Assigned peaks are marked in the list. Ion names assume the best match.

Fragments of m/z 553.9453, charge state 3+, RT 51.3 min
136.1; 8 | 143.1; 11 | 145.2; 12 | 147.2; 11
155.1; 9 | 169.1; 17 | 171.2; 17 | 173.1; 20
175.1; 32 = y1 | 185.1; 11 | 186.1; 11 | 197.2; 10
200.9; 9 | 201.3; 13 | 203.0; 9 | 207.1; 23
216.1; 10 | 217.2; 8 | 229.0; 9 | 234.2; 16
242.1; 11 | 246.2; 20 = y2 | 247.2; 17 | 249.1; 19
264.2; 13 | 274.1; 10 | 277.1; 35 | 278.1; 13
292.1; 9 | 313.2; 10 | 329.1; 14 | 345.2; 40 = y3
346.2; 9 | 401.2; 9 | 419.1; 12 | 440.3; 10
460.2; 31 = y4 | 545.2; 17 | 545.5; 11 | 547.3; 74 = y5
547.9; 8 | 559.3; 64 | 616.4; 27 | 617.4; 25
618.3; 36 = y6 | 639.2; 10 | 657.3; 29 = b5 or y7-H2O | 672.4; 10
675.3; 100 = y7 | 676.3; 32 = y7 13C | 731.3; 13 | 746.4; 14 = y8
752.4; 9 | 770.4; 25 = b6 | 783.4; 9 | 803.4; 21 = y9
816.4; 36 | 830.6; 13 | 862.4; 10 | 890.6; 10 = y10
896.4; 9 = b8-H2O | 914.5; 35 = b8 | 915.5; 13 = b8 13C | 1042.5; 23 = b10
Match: ELREELSGAGASDVAR
ID confidence: 99%
Modifications: none
Elemental formula: C67H114N22O27
Share of listed intensity explained: 44%
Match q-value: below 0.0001
Protein's organism: Prymnesium parvum
Order taken from the database: E1-L6

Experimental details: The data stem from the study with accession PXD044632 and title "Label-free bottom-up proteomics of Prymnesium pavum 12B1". Sample source (organism): Prymnesium parvum. Sample conditions: strain: 12B1; material: lyophilized cell pellet; extract: tryptic peptides (urea/SDS lysate). Protease: trypsin. Recorded with HCD fragmentation (instrument: Orbitrap Fusion). The fragment scans are low resolution (about ±0.5 m/z).